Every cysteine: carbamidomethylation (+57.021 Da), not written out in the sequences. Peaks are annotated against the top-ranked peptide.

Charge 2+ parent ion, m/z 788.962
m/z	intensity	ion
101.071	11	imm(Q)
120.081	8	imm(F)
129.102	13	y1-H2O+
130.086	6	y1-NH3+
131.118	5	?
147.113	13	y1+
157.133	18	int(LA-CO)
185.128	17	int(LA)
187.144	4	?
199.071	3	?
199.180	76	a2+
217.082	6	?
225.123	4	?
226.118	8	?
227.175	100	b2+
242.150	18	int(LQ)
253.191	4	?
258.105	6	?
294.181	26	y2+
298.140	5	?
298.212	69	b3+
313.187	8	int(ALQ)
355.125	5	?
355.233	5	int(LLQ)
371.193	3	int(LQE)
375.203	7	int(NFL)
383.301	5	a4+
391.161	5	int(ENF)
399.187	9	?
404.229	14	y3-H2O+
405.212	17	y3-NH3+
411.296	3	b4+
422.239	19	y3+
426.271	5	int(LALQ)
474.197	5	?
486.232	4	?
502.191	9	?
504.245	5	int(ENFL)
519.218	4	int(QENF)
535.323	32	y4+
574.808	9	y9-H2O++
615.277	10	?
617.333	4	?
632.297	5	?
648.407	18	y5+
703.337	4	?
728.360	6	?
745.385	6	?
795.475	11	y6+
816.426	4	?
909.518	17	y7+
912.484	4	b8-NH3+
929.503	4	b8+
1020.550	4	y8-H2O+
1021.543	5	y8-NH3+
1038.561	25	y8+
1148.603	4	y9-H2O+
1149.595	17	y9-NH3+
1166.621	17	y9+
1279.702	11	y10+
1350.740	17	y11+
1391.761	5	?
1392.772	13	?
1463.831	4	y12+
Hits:
* ILALQENFLLQFK, probability 0.99
Theoretical neutral mass: 1575.9025 Da | Cleavages seen: 12 of 12 | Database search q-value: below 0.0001 | From protein: Secretagogin (SCGN, O76038) | Protein's organism: Homo sapiens

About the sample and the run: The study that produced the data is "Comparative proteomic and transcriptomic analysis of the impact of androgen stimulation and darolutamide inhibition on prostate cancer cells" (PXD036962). Species sampled: Homo sapiens. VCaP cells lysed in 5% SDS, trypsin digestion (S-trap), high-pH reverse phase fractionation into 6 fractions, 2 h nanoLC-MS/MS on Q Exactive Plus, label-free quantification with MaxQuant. Recorded for this sample: strain: VCaP; material: prostate cancer cell line. The sample was digested using trypsin. Acquisition details: instrument Q Exactive Plus, fragmentation HCD.